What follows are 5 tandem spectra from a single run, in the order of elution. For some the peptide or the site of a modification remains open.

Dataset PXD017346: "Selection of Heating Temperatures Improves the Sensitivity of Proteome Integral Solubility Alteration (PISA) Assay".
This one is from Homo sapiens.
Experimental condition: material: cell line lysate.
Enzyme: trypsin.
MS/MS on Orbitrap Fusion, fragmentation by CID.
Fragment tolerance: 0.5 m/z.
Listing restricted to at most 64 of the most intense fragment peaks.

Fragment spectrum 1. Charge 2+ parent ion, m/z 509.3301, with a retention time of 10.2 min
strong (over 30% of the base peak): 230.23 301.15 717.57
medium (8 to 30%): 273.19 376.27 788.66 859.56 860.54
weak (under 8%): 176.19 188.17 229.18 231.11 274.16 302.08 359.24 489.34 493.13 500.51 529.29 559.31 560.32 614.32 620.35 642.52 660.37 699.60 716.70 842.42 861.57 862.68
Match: unassigned

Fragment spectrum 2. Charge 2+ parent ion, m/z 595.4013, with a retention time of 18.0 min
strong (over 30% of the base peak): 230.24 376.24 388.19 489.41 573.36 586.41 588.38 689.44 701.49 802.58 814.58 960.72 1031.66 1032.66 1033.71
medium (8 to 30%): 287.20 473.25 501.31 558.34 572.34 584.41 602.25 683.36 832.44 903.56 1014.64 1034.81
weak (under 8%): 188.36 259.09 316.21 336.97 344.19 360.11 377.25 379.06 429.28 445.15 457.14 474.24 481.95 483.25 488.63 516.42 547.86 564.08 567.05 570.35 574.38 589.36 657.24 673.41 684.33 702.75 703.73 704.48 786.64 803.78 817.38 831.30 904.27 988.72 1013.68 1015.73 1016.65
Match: (tmt)-GTLTVLK(tmt) - fairly confident
Matched intensity: 56% | Species: Homo sapiens
Explained peaks:
precursor-H2O^2 586.41
y1 376.24
y2 489.41
b6 814.58
y4 689.44
b5 701.49
y3 588.38
b2 388.19
y5 802.58
b3 501.31
y6 903.56
b4 602.25
a3 473.25
b5-H2O 683.36
b1 287.20
b4-H2O 584.41
b5-H2O iso1 684.33
a5 673.41
b3-H2O 483.25
y1 iso1 377.25
a1 259.09
y3-H2O 570.35
y3 iso1 589.36

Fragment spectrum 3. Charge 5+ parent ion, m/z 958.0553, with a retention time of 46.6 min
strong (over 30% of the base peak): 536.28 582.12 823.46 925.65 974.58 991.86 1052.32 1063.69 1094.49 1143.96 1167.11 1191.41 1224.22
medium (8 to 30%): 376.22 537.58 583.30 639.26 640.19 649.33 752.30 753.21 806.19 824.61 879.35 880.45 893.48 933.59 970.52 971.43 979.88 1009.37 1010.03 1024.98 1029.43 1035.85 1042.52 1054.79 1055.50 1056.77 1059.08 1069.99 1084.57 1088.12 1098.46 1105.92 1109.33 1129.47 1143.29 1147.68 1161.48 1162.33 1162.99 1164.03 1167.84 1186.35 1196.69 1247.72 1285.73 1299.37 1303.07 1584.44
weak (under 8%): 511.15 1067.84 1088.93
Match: not identified

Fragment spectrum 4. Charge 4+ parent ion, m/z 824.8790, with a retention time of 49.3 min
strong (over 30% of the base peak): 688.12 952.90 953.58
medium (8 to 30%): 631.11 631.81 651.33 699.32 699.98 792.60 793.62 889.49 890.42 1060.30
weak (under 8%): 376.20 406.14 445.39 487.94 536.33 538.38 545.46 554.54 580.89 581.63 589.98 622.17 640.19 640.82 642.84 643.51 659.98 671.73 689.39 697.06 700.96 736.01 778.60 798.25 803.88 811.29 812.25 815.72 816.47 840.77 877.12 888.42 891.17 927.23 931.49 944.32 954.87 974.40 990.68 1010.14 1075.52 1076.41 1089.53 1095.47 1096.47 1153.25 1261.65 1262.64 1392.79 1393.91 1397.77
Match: no reliable match

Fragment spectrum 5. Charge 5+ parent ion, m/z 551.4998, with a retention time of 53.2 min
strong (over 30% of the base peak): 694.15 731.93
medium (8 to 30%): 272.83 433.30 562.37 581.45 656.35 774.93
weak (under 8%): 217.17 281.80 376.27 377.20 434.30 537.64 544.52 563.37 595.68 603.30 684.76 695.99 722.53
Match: none found